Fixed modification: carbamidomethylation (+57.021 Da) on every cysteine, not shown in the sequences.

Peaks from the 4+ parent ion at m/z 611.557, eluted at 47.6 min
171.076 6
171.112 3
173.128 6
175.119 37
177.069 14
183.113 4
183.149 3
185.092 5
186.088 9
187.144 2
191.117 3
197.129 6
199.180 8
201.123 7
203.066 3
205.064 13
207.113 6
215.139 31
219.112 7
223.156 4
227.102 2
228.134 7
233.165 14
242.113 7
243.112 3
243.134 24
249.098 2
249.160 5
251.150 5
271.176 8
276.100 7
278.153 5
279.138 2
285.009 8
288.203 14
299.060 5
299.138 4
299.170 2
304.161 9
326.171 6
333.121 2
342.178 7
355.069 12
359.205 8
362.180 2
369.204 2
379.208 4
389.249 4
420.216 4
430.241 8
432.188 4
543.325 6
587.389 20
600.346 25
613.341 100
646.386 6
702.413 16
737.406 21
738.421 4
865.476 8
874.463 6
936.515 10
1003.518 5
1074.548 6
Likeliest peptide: LELLGGAM[Oxidation]YYLEAEHHGIAPSR [90%]
Modifications: oxidation on M8 | Chemical formula: C109H167N29O33S | Theoretical neutral mass: 2442.2002 Da | Explained intensity: 36% | Cleavages seen: 9 of 21 | Source protein: Fibrocystin (PKHD1, P08F94) | Measured neutral mass: 2442.199 Da | Residues whose order the peaks leave open: L1-E2, L3-E12, A13-E14, P20-S21
Ions assigned:
y1	175.119
y3	359.205
y4	430.241
y5	543.325
y6	600.346
y7	737.406
y7(2+)	369.204
y8	874.463
y10	1074.548
b2	243.134
y3-NH3	342.178
y4-NH3(2+)	207.113
a2	215.139
int. GGA	186.088
int. LGG	228.134
int. GAM[Oxidation]	276.100
int. LGGA	299.170
int. GGAM[Oxidation]	333.121
int. HGIA	379.208

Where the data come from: The material is from Homo sapiens. The study asks whether protein cargo in exosomes stays ubiquitylated, by profiling the proteome and ubiquitylation sites of human urinary exosomes. Exosome proteins were fractionated and analysed as a total proteome. Ubiquitin-remnant peptides were enriched by immunoprecipitation to map ubiquitylation sites and linkage types. Sample details: material: urinary exosomes. enzyme=trypsin. Spectra were acquired by HCD fragmentation.